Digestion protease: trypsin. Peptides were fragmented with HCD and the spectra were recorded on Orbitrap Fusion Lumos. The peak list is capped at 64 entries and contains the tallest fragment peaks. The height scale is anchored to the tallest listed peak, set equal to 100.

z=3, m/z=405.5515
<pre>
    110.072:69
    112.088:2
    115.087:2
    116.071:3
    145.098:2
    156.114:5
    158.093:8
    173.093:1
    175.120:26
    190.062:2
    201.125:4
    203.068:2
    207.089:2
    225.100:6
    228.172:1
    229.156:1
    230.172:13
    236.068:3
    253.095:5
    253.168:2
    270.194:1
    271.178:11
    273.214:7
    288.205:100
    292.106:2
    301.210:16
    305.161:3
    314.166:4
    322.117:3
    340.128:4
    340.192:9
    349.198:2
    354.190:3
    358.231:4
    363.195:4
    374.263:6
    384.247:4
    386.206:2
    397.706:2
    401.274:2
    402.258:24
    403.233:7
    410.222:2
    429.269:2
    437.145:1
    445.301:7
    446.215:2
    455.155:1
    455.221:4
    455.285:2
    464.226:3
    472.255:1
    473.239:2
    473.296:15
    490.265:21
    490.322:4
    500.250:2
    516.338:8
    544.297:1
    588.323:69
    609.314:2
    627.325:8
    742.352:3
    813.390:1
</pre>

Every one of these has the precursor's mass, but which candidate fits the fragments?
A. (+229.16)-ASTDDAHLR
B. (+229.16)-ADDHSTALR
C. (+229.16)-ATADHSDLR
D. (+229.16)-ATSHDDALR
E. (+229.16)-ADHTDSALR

(+229.16)-ATADHSDLR, labeled C. Counting the matched b and y ions gives 4 for A, 4 for B, 14 for C, 6 for D and 4 for E.

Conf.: 0.99
Annotated peaks: 110.072 is imm. H, 112.088 is imm. R-NH3, 145.098 is int. TA-CO, 158.093 is y1-NH3, 173.093 is int. TA, 175.120 is y1, 203.068 is int. SD, 207.089 is int. HS-H2O, 225.100 is int. HS, 230.172 is cleaved tag, 253.095 is int. DH, 270.194 is y2-H2O, 271.178 is y2-NH3, 273.214 is a1, 288.205 is y2, 301.210 is b1, 305.161 is y5-H2O++, 314.166 is y5++, 322.117 is int. DHS-H2O, 340.128 is int. DHS, 354.190 is b5-H2O++, 363.195 is b5++, 374.263 is a2, 384.247 is b2-H2O, 386.206 is y3-NH3, 397.706 is b6-H2O++, 402.258 is b2, 403.233 is y3, 445.301 is a3, 455.155 is int. DHSD, 455.221 is b7-H2O++, 455.285 is b3-H2O, 464.226 is b7++, 472.255 is y4-H2O, 473.239 is y4-NH3, 473.296 is b3, 490.265 is y4, 588.323 is b4, 609.314 is y5-H2O, 627.325 is y5, 742.352 is y6, 813.390 is y7